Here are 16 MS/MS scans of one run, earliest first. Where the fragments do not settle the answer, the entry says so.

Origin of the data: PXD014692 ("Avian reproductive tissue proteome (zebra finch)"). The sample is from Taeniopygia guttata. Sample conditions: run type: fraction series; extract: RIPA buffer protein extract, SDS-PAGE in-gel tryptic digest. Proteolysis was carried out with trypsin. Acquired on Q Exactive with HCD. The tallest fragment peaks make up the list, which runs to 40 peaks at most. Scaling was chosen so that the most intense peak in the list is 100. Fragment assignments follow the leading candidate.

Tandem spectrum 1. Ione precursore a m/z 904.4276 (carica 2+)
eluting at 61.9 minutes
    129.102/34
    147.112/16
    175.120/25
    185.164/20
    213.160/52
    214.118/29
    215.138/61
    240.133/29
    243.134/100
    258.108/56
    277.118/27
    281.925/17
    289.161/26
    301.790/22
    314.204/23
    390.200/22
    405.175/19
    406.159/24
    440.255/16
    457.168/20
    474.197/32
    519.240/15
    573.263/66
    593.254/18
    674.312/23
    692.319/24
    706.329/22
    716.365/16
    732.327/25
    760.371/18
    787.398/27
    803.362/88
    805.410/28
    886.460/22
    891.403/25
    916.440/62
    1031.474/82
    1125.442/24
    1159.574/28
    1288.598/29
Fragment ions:
| m/z | ion |
|---|---|
| 175.120 | y_1 |
| 289.161 | y_2 |
| 732.327 | y_6 |
| 803.362 | y_7 |
| 916.440 | y_8 |
| 1031.474 | y_9 |
| 1159.574 | y_10 |
| 1288.598 | y_11 |
| 243.134 | b_2 |
| 390.200 | b_3 |
| 519.240 | b_4 |
| 891.403 | b_7 |
| 215.138 | a_2 |
| 277.118 | int(EF) |
| 406.159 | int(EFE) |
Top hit: IEFEEKDIAANEENR isolated at M+1
Confidence: 99%
Theoretical neutral mass: 1805.8432 Da
Protein: SH3 domain-binding glutamic acid-rich-like protein 1 (SH3BGRL, A0A674H4A9)
Residues whose order the peaks leave open: I1-E2, A10-E13

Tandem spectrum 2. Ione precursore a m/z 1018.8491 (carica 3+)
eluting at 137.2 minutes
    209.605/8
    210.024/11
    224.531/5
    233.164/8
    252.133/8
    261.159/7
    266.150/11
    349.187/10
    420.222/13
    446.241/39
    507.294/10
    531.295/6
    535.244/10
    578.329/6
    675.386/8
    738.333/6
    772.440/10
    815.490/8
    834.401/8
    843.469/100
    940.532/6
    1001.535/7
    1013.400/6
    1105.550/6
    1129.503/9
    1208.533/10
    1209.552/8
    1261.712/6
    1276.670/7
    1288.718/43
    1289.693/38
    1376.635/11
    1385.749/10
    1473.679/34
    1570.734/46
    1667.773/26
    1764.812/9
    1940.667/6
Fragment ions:
| m/z | ion |
|---|---|
| 420.222 | y_4 |
| 535.244 | y_5 |
| 1208.533 | y_12 |
| 1376.635 | y_14 |
| 1473.679 | y_15 |
| 1570.734 | y_16 |
| 1667.773 | y_17 |
| 834.401 | y_17++ |
| 1764.812 | y_18 |
| 1105.550 | y_23++ |
| 266.150 | b_3 |
| 531.295 | b_6 |
| 772.440 | b_9 |
| 843.469 | b_10 |
| 940.532 | b_11 |
| 1288.718 | b_15 |
| 1385.749 | b_16 |
| 252.133 | int(PPG) |
| 349.187 | int(PPPG) |
| 446.241 | int(PPPPG) |
| 507.294 | int(PPAGLA) |
Top hit: APPAPPAGLAPPPPGPPPPPAPVSSSTDDSASR isolated at M+2
Confidence: 90%
Theoretical neutral mass: 3051.5302 Da
Protein: Adenylyl cyclase-associated protein (CAP1, A0A674GS76)
Residues whose order the peaks leave open: A1-P3, A4-P6, A7-L9, P12-G15, P20-A21, P22-D28, S30-R33

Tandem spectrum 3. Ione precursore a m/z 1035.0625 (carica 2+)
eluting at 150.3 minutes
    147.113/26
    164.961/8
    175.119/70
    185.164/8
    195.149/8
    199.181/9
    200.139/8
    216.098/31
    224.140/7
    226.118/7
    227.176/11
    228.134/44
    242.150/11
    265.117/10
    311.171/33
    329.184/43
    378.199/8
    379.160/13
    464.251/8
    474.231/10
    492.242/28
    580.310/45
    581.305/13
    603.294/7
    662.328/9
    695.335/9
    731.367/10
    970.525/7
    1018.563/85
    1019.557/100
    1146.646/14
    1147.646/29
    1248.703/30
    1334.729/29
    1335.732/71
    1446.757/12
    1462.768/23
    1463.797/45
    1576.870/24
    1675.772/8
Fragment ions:
| m/z | ion |
|---|---|
| 175.119 | y_1 |
| 580.310 | y_4 |
| 695.335 | y_5 |
| 1018.563 | y_8 |
| 1146.646 | y_9 |
| 1334.729 | y_11 |
| 1462.768 | y_12 |
| 228.134 | b_2 |
| 329.184 | b_3 |
| 492.242 | b_4 |
| 311.171 | b_3-H2O |
| 474.231 | b_4-H2O |
| 200.139 | a_2 |
| 464.251 | a_4 |
| 199.181 | int(II-CO) |
| 216.098 | int(NT) |
| 227.176 | int(II) |
| 242.150 | int(LQ) |
| 265.117 | int(TY) |
| 378.199 | int(TYL) |
| 379.160 | int(NTY) |
| 1019.557 | y_8 isotope |
| 1147.646 | y_9 isotope |
| 1335.732 | y_11 isotope |
Top hit: INTYLQSTKPIIDLYER isolated at M+2
Confidence: 98%
Theoretical neutral mass: 2066.1048 Da
Protein: UMP-CMP kinase (CMPK1, H0ZE11)
Residues whose order the peaks leave open: I1-N2, S7-T8, P10-I12, L14-E16

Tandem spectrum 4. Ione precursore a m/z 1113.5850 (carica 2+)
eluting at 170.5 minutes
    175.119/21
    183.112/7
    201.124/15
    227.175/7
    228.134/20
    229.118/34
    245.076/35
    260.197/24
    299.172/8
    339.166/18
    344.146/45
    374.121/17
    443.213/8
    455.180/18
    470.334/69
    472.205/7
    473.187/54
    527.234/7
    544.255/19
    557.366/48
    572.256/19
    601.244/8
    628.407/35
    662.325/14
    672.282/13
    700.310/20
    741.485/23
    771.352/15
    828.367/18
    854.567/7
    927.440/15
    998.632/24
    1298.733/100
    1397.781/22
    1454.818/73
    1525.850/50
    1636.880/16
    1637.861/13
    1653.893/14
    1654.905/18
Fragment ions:
| m/z | ion |
|---|---|
| 260.197 | y_2 |
| 470.334 | y_4 |
| 557.366 | y_5 |
| 628.407 | y_6 |
| 741.485 | y_7 |
| 854.567 | y_8 |
| 998.632 | y_10 |
| 1298.733 | y_13 |
| 1397.781 | y_14 |
| 1454.818 | y_15 |
| 1525.850 | y_16 |
| 1653.893 | y_17 |
| 229.118 | b_2 |
| 344.146 | b_3 |
| 473.187 | b_4 |
| 572.256 | b_5 |
| 700.310 | b_6 |
| 771.352 | b_7 |
| 828.367 | b_8 |
| 927.440 | b_9 |
| 1636.880 | y_17-NH3 |
| 455.180 | b_4-H2O |
| 201.124 | a_2 |
| 227.175 | int(LL) |
| 228.134 | int(VQ) |
| 245.076 | int(ED) |
| 299.172 | int(VQA) |
| 374.121 | int(EDE) |
| 472.205 | int(DEVQ) |
| 1654.905 | y_17 isotope |
Top hit: VEDEVQAGVGQDGSLLASPLLK isolated at M+1
Confidence: 99%
Theoretical neutral mass: 2224.1587 Da
Protein: SLC35A4 upstream open reading frame protein (LOC100220927, A0A674H5S4)
Residues whose order the peaks leave open: V1-E2, G10-D12, G13-S14, P19-L20, L21-K22

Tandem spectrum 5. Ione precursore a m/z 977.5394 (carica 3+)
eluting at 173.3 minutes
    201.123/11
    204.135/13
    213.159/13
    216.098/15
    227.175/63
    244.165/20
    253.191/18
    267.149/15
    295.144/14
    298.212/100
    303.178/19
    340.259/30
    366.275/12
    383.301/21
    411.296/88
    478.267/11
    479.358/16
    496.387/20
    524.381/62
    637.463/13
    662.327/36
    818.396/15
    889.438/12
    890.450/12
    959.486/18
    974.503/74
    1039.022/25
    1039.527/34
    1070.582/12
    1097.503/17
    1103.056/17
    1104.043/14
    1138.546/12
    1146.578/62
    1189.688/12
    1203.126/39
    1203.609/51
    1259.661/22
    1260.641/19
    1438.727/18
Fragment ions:
| m/z | ion |
|---|---|
| 303.178 | y_2 |
| 818.396 | y_7 |
| 889.438 | y_8 |
| 1438.727 | y_15 |
| 890.450 | y_18++ |
| 974.503 | y_20++ |
| 1039.022 | y_21++ |
| 1103.056 | y_22++ |
| 1146.578 | y_23++ |
| 1203.126 | y_24++ |
| 1259.661 | y_25++ |
| 298.212 | b_3 |
| 411.296 | b_4 |
| 524.381 | b_5 |
| 637.463 | b_6 |
| 662.327 | y_14-H2O++ |
| 1189.688 | b_12-NH3 |
| 383.301 | a_4 |
| 496.387 | a_5 |
| 201.123 | int(LS) |
| 216.098 | int(SQ) |
| 227.175 | int(LL) |
| 340.259 | int(LLL) |
| 1039.527 | y_21++ isotope |
Top hit: ALLLLLSQEPAGQRPPAAAAAAGLSEEQR isolated at M+2
Confidence: 90%
Theoretical neutral mass: 2927.5829 Da
Protein: Tetratricopeptide repeat protein 9A (TTC9, A0A674GPL8)
Residues whose order the peaks leave open: A1-L3, P10-A11, G12-R14, P15-A21, G23-E27, Q28-R29

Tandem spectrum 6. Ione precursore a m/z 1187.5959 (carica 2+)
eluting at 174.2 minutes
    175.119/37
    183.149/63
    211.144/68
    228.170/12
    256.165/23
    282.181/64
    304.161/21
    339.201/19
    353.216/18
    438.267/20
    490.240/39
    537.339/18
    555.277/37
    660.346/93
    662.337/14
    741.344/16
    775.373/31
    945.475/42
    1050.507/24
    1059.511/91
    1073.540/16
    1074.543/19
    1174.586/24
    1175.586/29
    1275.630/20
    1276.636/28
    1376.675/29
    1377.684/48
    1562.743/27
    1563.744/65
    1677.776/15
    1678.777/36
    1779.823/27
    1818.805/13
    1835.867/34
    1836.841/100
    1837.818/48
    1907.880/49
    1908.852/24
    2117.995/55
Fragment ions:
| m/z | ion |
|---|---|
| 175.119 | y_1 |
| 304.161 | y_2 |
| 490.240 | y_3 |
| 660.346 | y_5 |
| 775.373 | y_6 |
| 945.475 | y_8 |
| 1073.540 | y_9 |
| 1174.586 | y_10 |
| 1275.630 | y_11 |
| 1376.675 | y_12 |
| 1562.743 | y_14 |
| 1677.776 | y_15 |
| 256.165 | b_3 |
| 353.216 | b_4 |
| 537.339 | b_6 |
| 1818.805 | y_17-NH3 |
| 228.170 | a_3 |
| 282.181 | int(PLA) |
| 339.201 | int(PLAG) |
| 555.277 | int(PLAGTD) |
| 1074.543 | y_9 isotope |
| 1175.586 | y_10 isotope |
| 1276.636 | y_11 isotope |
| 1377.684 | y_12 isotope |
| 1563.744 | y_14 isotope |
| 1678.777 | y_15 isotope |
Top hit: GVVPLAGTDGETTTQGLDGLWER isolated at M+2
Confidence: 95%
Theoretical neutral mass: 2371.1656 Da
Protein: Fructose-bisphosphate aldolase (ALDOC, A0A674H108)
Residues whose order the peaks leave open: G1-V3, L5-A6, G7-T8, G10-E11, G16-L17, G19-L20

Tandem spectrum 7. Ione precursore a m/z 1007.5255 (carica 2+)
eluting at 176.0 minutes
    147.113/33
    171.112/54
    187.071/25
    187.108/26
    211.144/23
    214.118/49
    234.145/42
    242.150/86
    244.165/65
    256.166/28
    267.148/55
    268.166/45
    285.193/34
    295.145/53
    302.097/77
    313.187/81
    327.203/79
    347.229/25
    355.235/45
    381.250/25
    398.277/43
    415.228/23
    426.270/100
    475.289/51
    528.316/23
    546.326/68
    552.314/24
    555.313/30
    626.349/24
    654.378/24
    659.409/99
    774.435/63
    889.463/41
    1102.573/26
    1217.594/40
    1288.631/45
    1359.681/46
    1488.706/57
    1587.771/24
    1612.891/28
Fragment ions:
| m/z | ion |
|---|---|
| 147.113 | y_1 |
| 1612.891 | y_15 |
| 187.071 | b_2 |
| 302.097 | b_3 |
Top hit: GEDVPLTEQTVSQVLQAAK isolated at M+1
Confidence: 25%

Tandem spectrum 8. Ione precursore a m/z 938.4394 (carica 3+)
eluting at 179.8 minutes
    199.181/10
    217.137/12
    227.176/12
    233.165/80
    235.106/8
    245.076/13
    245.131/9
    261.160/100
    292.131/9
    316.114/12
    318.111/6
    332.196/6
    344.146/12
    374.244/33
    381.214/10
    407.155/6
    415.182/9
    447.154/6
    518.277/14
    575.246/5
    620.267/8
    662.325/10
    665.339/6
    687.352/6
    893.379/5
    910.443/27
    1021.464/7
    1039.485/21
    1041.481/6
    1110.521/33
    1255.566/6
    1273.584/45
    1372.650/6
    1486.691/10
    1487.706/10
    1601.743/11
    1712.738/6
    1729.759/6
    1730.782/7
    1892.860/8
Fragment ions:
| m/z | ion |
|---|---|
| 381.214 | y_3 |
| 518.277 | y_4 |
| 665.339 | y_5 |
| 910.443 | y_8 |
| 1039.485 | y_9 |
| 1110.521 | y_10 |
| 1273.584 | y_11 |
| 1372.650 | y_12 |
| 1486.691 | y_13 |
| 1601.743 | y_14 |
| 1729.759 | y_15 |
| 1892.860 | y_16 |
| 261.160 | b_2 |
| 374.244 | b_3 |
| 1021.464 | y_9-H2O |
| 1255.566 | y_11-H2O |
| 1712.738 | y_15-NH3 |
| 233.165 | a_2 |
| 217.137 | int(LM-CO) |
| 235.106 | int(YA) |
| 245.076 | int(DE) |
| 245.131 | int(LM) |
| 292.131 | int(YQ) |
| 316.114 | int(ADE) |
| 318.111 | int(MAD) |
| 344.146 | int(DEV) |
| 407.155 | int(YQD) |
| 415.182 | int(ADEV) |
| 447.154 | int(MADE) |
| 1487.706 | y_13 isotope |
Top hit: LFLMADEVYQDNVYAEGSTFHSFK isolated at M+2
Confidence: 98%
Theoretical neutral mass: 2810.2898 Da
Protein: Alanine aminotransferase 1 (LOC121469315, A0A674HH13)
Residues whose order the peaks leave open: L1-F2, M4-V8, G17-T19, S22-K24

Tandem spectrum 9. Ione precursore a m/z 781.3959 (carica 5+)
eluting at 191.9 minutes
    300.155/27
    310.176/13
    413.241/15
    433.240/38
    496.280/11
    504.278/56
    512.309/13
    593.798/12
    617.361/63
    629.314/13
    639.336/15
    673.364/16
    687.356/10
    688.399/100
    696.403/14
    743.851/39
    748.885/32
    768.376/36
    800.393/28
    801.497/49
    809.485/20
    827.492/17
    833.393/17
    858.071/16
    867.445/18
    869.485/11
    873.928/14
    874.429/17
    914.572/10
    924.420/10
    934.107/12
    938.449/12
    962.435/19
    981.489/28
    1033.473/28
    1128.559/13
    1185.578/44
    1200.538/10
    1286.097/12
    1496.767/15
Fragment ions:
| m/z | ion |
|---|---|
| 433.240 | y_4 |
| 504.278 | y_5 |
| 617.361 | y_6 |
| 688.399 | y_7 |
| 914.572 | y_9 |
| 593.798 | b_10++ |
| 629.314 | b_11++ |
| 743.851 | b_13++ |
| 800.393 | b_14++ |
| 873.928 | b_15++ |
| 938.449 | b_16++ |
| 1286.097 | b_22++ |
| 874.429 | b_15++ isotope |
Top hit: YGVKPHDIFEANDLFENTNHTQVQSTLIALASQAK isolated at M+3
Confidence: 60%
Could also be: YGVKPHDIFEANDLFENTNHTQVQ(deam)STLIALASQAK isolated at M+2 (15%); YGVKPHDIFEANDLFENTN(deam)HTQVQSTLIALASQAK isolated at M+2 (10%); YGVKPHDIFEANDLFEN(deam)TNHTQVQSTLIALASQAK isolated at M+2 (5%)
A deamidated peptide is hard to tell from a heavier isotope of the unmodified one.
Protein: Calponin (CNN1, A0A674GBG6)

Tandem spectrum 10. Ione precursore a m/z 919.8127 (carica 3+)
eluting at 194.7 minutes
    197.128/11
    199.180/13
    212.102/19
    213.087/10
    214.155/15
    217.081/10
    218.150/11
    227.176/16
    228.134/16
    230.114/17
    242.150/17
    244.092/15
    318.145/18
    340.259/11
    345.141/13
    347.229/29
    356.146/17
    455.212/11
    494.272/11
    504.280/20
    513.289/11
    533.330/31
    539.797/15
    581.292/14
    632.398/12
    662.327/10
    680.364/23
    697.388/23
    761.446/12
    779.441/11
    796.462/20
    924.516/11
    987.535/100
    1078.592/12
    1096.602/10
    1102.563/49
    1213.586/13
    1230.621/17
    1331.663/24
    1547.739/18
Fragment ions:
| m/z | ion |
|---|---|
| 347.229 | y_3 |
| 533.330 | y_5 |
| 632.398 | y_6 |
| 761.446 | y_7 |
| 987.535 | y_9 |
| 494.272 | y_9++ |
| 1102.563 | y_10 |
| 1230.621 | y_11 |
| 1331.663 | y_12 |
| 1547.739 | y_14 |
| 242.150 | b_2 |
| 697.388 | b_6 |
| 796.462 | b_7 |
| 924.516 | b_8 |
| 1096.602 | b_10 |
| 1213.586 | y_11-NH3 |
| 581.292 | b_5-NH3 |
| 680.364 | b_6-NH3 |
| 1078.592 | b_10-H2O |
| 214.155 | a_2 |
| 199.180 | int(LI-CO) |
| 212.102 | int(QT-H2O) |
| 213.087 | int(DP) |
| 217.081 | int(SE) |
| 227.176 | int(LI) |
| 228.134 | int(QV) |
| 230.114 | int(QT) |
| 244.092 | int(DQ) |
| 345.141 | int(TQD) |
| 356.146 | int(PEE) |
| 455.212 | int(PEEV) |
Top hit: QLIDQVVQTALSETQDPEEVSVTVK isolated at M+1
Confidence: 99%
Theoretical neutral mass: 2755.4127 Da
Protein: Clathrin heavy chain (CLTCL1, A0A674GN64)
Residues whose order the peaks leave open: Q1-L2, I3-V6, T9-A10, S12-E13, P17-E18, S21-V22, T23-K25

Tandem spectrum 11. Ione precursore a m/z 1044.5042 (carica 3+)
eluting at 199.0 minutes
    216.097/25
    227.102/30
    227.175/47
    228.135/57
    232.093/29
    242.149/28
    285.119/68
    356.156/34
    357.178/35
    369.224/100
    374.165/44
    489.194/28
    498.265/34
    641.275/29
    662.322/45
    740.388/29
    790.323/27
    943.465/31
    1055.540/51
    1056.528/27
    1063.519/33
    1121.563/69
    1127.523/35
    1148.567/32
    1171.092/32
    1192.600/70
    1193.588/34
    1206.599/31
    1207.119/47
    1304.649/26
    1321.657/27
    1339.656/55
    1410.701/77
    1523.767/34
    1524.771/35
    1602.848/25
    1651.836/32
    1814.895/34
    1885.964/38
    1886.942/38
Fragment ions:
| m/z | ion |
|---|---|
| 369.224 | y_3 |
| 498.265 | y_4 |
| 740.388 | y_6 |
| 1055.540 | y_9 |
| 1192.600 | y_10 |
| 1339.656 | y_11 |
| 1410.701 | y_12 |
| 1523.767 | y_13 |
| 1651.836 | y_14 |
| 1814.895 | y_15 |
| 1885.964 | y_16 |
| 943.465 | y_16++ |
| 1121.563 | y_20++ |
| 1171.092 | y_21++ |
| 1206.599 | y_22++ |
| 1321.657 | y_24++ |
| 232.093 | b_3 |
| 374.165 | b_5 |
| 489.194 | b_6 |
| 790.323 | b_9 |
| 285.119 | b_4-H2O |
| 356.156 | b_5-H2O |
| 216.097 | int(GSA) |
| 227.102 | int(EP) |
| 242.149 | int(QL) |
| 357.178 | int(AVAD) |
| 1524.771 | y_13 isotope |
Top hit: SGSAADTQ(deam)AVADAVAYQLAFHSVELEEPPR isolated at M+1
Confidence: 90%
Theoretical neutral mass: 3129.4891 Da
Protein: Proteasome subunit beta (PSMB6, H0ZW29)
Residues whose order the peaks leave open: S1-S3, T7-Q8, A11-V14, S22-E24, L25-E26, P28-R30

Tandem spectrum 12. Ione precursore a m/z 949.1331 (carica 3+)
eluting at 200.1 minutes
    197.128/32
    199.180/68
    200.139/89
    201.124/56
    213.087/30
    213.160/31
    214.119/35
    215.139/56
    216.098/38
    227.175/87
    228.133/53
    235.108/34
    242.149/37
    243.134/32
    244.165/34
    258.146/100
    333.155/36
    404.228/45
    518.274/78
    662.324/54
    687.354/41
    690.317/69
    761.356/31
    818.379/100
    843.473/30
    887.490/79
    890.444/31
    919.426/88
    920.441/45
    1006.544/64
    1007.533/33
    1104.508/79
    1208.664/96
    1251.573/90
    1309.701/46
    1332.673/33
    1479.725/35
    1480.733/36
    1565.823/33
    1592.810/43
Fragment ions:
| m/z | ion |
|---|---|
| 404.228 | y_3 |
| 518.274 | y_4 |
| 690.317 | y_6 |
| 761.356 | y_7 |
| 818.379 | y_8 |
| 919.426 | y_9 |
| 1104.508 | y_11 |
| 1251.573 | y_12 |
| 258.146 | b_3 |
| 1006.544 | b_9 |
| 1332.673 | b_12 |
| 1479.725 | b_13 |
| 1592.810 | b_14 |
| 200.139 | y_2-H2O |
| 201.124 | y_2-NH3 |
| 890.444 | b_16-NH3++ |
| 213.087 | int(PD) |
| 242.149 | int(QL) |
| 333.155 | int(FGQ) |
| 1480.733 | b_13 isotope |
Top hit: SGLFGQLFRPDNFIFGQTGAGN(deam)NWAK isolated at M+2
Confidence: 70%
Could also be: SGLFGQLFRPDNFIFGQTGAGNN(deam)WAK isolated at M+2 (20%)
Protein: Tubulin beta chain (TUBB6, A0A674GUH6)

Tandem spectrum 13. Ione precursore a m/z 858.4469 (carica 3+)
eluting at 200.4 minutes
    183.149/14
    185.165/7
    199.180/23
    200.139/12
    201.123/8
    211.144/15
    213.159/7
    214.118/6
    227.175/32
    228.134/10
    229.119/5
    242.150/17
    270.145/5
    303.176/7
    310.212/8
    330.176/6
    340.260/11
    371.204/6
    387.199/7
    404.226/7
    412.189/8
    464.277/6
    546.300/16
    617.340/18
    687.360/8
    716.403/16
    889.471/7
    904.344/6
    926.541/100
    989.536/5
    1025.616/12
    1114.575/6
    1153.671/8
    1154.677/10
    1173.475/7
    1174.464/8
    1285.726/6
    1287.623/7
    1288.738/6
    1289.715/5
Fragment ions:
| m/z | ion |
|---|---|
| 546.300 | y_5 |
| 617.340 | y_6 |
| 716.403 | y_7 |
| 926.541 | y_9 |
| 1025.616 | y_10 |
| 1153.671 | y_11 |
| 904.344 | b_8 |
| 371.204 | y_3-NH3 |
| 1173.475 | b_11-H2O |
| 1174.464 | b_11-NH3 |
| 183.149 | int(PL-CO) |
| 185.165 | int(LV-CO) |
| 199.180 | int(LL-CO) |
| 200.139 | int(QV-CO) |
| 201.123 | int(SI) |
| 211.144 | int(PL) |
| 213.159 | int(LV) |
| 214.118 | int(VN) |
| 227.175 | int(LL) |
| 228.134 | int(QV) |
| 229.119 | int(ID) |
| 242.150 | int(LQ) |
| 310.212 | int(VPL) |
| 1154.677 | y_11 isotope |
Top hit: TSIDDQDELSSLLQVPLVAGTVNR isolated at M+3
Confidence: 80%
Could also be: TSIDDQ(deam)DELSSLLQVPLVAGTVNR isolated at M+2 (10%)
A deamidated peptide is hard to tell from a heavier isotope of the unmodified one.
Protein: Eukaryotic translation initiation factor 6 (EIF6, H0YZL0)

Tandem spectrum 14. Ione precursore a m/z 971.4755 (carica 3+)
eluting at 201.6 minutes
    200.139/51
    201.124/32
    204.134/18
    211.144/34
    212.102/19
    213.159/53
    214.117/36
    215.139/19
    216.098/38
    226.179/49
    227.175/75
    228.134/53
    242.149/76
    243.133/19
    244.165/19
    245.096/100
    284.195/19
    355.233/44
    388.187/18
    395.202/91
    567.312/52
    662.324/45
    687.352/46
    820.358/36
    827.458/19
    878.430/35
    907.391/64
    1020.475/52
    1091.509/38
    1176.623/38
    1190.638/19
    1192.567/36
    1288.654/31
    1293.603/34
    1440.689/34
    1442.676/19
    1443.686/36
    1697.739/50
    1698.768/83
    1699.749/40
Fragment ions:
| m/z | ion |
|---|---|
| 395.202 | y_3 |
| 820.358 | y_6 |
| 907.391 | y_7 |
| 1020.475 | y_8 |
| 1091.509 | y_9 |
| 1192.567 | y_10 |
| 1293.603 | y_11 |
| 1440.689 | y_12 |
| 1697.739 | y_14 |
| 213.159 | b_2 |
| 284.195 | int(IGI) |
Top hit: VISTGVQ(deam)IGIPM(ox)PC(cam)FTTALSFYDGYR isolated at M+2
Confidence: 45%
Could also be: VISTGVQIGIPM(ox)PC(cam)FTTALSFYDGYR isolated at M+3 (40%)
A deamidated peptide is hard to tell from a heavier isotope of the unmodified one.
Protein: 6-phosphogluconate dehydrogenase, decarboxylating (PGD, A0A674GZQ8)

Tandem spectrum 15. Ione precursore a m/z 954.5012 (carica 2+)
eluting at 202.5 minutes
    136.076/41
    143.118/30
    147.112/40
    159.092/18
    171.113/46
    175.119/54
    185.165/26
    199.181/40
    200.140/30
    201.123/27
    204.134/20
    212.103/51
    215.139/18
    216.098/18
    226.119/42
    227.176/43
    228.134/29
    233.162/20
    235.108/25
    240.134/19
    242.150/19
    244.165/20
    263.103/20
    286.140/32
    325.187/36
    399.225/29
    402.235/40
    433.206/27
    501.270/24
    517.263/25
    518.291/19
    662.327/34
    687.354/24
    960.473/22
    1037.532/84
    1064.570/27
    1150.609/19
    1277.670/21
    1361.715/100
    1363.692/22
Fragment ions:
| m/z | ion |
|---|---|
| 147.112 | y_1 |
| 402.235 | y_4 |
| 517.263 | y_5 |
| 1037.532 | y_9 |
| 1150.609 | y_10 |
| 1361.715 | y_12 |
| 171.113 | b_2 |
| 399.225 | b_4 |
| 1277.670 | b_11 |
| 143.118 | a_2 |
| 286.140 | int(GLD) |
| 325.187 | int(PNL) |
| 433.206 | int(GLDF) |
| 136.076 | immonium Y |
Top hit: LGLDFPNLPYFIDGPTK isolated at M+1
Confidence: 99%
Theoretical neutral mass: 1905.9877 Da
Protein: Glutathione S-transferase (LOC115490595, A0A674G974)
Residues whose order the peaks leave open: L1-G2, L3-D4, P6-N7, P9-F11, G14-T16

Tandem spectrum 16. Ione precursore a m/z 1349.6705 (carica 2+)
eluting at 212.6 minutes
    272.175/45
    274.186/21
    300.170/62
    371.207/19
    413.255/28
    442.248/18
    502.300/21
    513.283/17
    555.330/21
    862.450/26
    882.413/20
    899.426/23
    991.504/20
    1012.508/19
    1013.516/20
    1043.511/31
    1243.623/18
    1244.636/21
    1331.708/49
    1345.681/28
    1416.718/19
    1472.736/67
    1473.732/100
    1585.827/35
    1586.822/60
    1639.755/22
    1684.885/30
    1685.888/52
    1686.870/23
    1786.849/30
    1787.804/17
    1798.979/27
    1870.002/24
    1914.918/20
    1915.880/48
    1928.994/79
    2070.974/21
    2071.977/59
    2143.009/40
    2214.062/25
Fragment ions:
| m/z | ion |
|---|---|
| 862.450 | y_7 |
| 991.504 | y_8 |
| 2070.974 | y_17 |
| 300.170 | b_2 |
| 413.255 | b_3 |
| 555.330 | b_5 |
| 272.175 | a_2 |
| 2071.977 | y_17 isotope |
Top hit: WLLAAAGVEFEEEFIETKEDLEK isolated at M+2
Confidence: 90%
Theoretical neutral mass: 2695.3269 Da
Residues whose order the peaks leave open: W1-L2, G7-I15, T17-K23